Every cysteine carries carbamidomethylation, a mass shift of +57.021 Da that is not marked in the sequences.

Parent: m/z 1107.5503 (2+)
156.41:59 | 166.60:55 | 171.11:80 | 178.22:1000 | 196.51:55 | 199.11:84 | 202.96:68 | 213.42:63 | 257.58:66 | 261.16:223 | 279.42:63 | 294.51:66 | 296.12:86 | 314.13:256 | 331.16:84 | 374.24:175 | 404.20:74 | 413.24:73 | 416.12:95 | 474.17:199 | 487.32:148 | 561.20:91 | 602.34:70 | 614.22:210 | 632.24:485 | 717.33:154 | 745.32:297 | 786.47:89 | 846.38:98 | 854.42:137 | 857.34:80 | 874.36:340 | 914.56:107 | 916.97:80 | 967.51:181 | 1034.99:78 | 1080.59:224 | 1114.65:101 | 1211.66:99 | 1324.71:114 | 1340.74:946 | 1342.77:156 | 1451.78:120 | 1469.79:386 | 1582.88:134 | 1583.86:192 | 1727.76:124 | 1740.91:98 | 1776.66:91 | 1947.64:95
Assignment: PTDCSAIEPEAEKALDLINK (confidence 0.99)
Modifications: only the fixed ones
Chemical formula: C94H156N24O35S
Calculated monoisotopic mass: 2213.0886 Da
Intensity explained: 57%
Observed mass: 2213.086 Da
Peptide ends: one end was not made by the enzyme
Order taken from the database: P1-T2, P9-E10, A11-E12, A14-L15, N19-K20
Annotation: [(1340.74, "y12"), (632.24, "b6"), (1469.79, "y13"), (874.36, "b8"), (745.32, "b7"), (314.13, "b3"), (261.16, "y2"), (614.22, "b6-H2O"), (474.17, "b4"), (374.24, "y3"), (487.32, "y4"), (1582.88, "y14"), (1727.76, "b16"), (1451.78, "y13-H2O"), (914.56, "y8"), (1114.65, "y10"), (561.20, "b5"), (786.47, "y7"), (296.12, "b3-H2O"), (199.11, "b2"), (171.11, "a2"), (413.24, "internal-ALDL"), (602.34, "y5")]

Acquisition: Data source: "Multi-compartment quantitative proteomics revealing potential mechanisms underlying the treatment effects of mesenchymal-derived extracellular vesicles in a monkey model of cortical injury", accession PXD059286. Source organism: Macaca mulatta. Sample details: material: depleted plasma; health: cortical injury of primary motor cortex; time: 14 days after injury (before second infusion). Protease: trypsin. Instrument used: Orbitrap Fusion Lumos. Fragmentation used: HCD.